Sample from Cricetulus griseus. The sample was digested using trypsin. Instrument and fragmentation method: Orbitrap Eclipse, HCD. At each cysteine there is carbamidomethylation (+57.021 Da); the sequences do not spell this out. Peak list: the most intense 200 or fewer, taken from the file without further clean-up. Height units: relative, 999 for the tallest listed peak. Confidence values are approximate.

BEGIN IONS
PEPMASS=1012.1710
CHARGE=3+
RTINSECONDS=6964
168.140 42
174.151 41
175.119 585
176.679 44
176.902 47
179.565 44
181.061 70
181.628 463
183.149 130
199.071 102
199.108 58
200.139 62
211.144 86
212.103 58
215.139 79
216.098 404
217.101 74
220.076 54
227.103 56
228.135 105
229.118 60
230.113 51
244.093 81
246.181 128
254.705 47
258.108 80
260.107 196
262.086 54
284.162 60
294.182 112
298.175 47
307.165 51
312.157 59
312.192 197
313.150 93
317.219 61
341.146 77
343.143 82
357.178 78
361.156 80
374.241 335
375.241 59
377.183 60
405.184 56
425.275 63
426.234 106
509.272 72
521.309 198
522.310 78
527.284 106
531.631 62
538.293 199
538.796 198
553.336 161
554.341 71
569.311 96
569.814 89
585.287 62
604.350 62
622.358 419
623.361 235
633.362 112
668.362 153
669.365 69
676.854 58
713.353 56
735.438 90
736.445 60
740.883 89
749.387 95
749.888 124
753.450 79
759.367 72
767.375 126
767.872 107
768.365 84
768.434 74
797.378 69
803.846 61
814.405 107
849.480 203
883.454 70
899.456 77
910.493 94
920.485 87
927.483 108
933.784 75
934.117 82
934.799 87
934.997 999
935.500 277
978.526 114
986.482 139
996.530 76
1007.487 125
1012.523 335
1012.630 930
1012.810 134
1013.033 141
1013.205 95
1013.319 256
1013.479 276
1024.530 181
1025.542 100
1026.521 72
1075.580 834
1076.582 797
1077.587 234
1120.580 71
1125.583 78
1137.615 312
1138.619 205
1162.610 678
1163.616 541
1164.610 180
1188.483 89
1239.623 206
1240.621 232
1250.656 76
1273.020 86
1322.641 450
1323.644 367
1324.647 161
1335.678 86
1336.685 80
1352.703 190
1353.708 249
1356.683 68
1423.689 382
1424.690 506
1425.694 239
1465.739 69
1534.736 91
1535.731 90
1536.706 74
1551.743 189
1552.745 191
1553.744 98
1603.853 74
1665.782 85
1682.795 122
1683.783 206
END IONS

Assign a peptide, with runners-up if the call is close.
SQPLTLQDLENIMQTCSPENLTFGAVK
Estimated confidence: very high
Runners-up: n/a

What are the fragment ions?
246.18 → y2
317.22 → y3
374.24 → y4
521.31 → y5
622.36 → y6
735.44 → y7
849.48 → y8
978.53 → y9
1075.58 → y10
538.29 → y10++
1162.61 → y11
1322.64 → y12
1423.69 → y13
1551.74 → y14
1682.80 → y15
216.10 → b2
313.15 → b3
426.23 → b4
527.28 → b5
768.43 → b7
883.45 → b8
996.53 → b9
1125.58 → b10
1239.62 → b11
1352.70 → b12
604.35 → y6-H2O
1534.74 → y14-NH3
767.38 → y14-H2O++
1665.78 → y15-NH3
199.07 → b2-NH3
509.27 → b5-H2O
1335.68 → b12-NH3
1465.74 → b13-H2O
183.15 → internal PL-CO
199.11 → internal PE-CO
200.14 → internal NI-CO
211.14 → internal PL
212.10 → internal QT-H2O
215.14 → internal LT
227.10 → internal PE
228.14 → internal NI
229.12 → internal DL
230.11 → internal QT
244.09 → internal QD
260.11 → internal MQ
262.09 → internal TC
294.18 → internal PLT-H2O
312.19 → internal PLT
341.15 → internal PEN
343.14 → internal MQT-H2O
357.18 → internal LQD
361.16 → internal MQT
377.18 → internal TFGA
425.28 → internal PLTL
553.34 → internal PLTLQ
668.36 → internal PLTLQD
217.10 → b2 iso1
375.24 → y4 iso1
522.31 → y5 iso1
538.80 → y10++ iso1
554.34 → internal PLTLQ iso1
623.36 → y6 iso1
669.37 → internal PLTLQD iso1
736.45 → y7 iso1
767.87 → y14-H2O++ iso1
1076.58 → y10 iso1
1077.59 → y10 iso2
1163.62 → y11 iso1
1164.61 → y11 iso2
1240.62 → b11 iso1
1323.64 → y12 iso1
1324.65 → y12 iso2
1336.69 → b12-NH3 iso1
1353.71 → b12 iso1
1424.69 → y13 iso1
1425.69 → y13 iso2
1535.73 → y14-NH3 iso1
1552.75 → y14 iso1
1553.74 → y14 iso2

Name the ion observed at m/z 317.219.
m/z 317.219 is due to y3, that is, the last 3 residues (AVK), charge 1+.

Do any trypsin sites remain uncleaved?
None present.

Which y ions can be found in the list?
y2, y3, y4, y5, y6, y7, y8, y9, y10, y11, y12, y13, y14 and y15.